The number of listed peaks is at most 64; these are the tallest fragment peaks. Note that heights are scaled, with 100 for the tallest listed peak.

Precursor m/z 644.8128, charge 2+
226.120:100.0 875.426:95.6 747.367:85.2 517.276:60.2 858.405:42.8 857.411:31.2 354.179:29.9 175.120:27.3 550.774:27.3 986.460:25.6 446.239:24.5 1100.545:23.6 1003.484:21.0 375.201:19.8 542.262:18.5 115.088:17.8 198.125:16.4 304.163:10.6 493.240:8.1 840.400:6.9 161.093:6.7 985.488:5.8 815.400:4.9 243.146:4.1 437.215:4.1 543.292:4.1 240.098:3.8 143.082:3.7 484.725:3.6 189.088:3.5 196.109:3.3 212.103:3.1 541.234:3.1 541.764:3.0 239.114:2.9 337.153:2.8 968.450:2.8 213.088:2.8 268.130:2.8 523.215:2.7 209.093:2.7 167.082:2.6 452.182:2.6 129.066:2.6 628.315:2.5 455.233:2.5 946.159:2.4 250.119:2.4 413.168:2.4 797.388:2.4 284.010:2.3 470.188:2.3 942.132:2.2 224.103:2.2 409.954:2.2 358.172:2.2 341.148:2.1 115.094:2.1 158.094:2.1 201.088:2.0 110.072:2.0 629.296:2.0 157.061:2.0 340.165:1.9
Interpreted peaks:
mz,ion
175.120,y1
304.163,y2
375.201,y3
446.239,y4
517.276,y5
747.367,y7
875.426,y8
1003.484,y9
1100.545,y10
550.774,y10 2+
189.088,b2
542.262,b5
158.094,y1-NH3
358.172,y3-NH3
628.315,y6-H2O
629.296,y6-NH3
857.411,y8-H2O
858.405,y8-NH3
986.460,y9-NH3
493.240,y9-H2O 2+
541.764,y10-H2O 2+
268.130,b3-H2O
161.093,a2
115.088,internal AA-CO
143.082,internal AA
198.125,internal PQ-CO
201.088,internal EA
226.120,internal PQ
354.179,internal PQQ
Putative peptide: TSPQQTEAAAER
Certainty: almost certain, 99%
PTMs: none
Formula: C51H85N17O22
Theoretical neutral mass: 1287.6055 Da
Matched intensity: 87%
Bonds covered: 9 of 11
Species: Homo sapiens
Precursor neutral mass: 1287.611 Da

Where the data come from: Sampled organism(s): Homo sapiens. Precursor fragmentation: HCD.